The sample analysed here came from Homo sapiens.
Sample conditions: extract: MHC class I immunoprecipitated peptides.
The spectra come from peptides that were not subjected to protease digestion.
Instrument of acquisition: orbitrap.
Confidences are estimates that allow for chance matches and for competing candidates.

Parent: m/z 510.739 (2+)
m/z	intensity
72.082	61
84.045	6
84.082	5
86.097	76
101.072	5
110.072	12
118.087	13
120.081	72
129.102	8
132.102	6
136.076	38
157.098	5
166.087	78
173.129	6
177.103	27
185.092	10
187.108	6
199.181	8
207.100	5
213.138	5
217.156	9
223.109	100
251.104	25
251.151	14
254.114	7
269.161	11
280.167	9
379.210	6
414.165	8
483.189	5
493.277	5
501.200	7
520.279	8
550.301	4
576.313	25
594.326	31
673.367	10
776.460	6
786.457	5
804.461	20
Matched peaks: y1 at 166.09, y2 at 223.11, y5 at 520.28, b2 at 251.10, b3 at 414.17, b4 at 501.20, b4-H2O at 483.19, int(SP-CO) at 157.10, int(SP) at 185.09, imm L/I at 86.10, imm F at 120.08, imm Y at 136.08
Peptide call: SYYSPSIGF - very high, 99%
Chemical formula: C49H65N9O15; Calculated monoisotopic mass: 1019.4600 Da; Explained intensity: 56%; Cleavages seen: 5 of 8; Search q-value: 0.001; Measured neutral mass: 1019.463 Da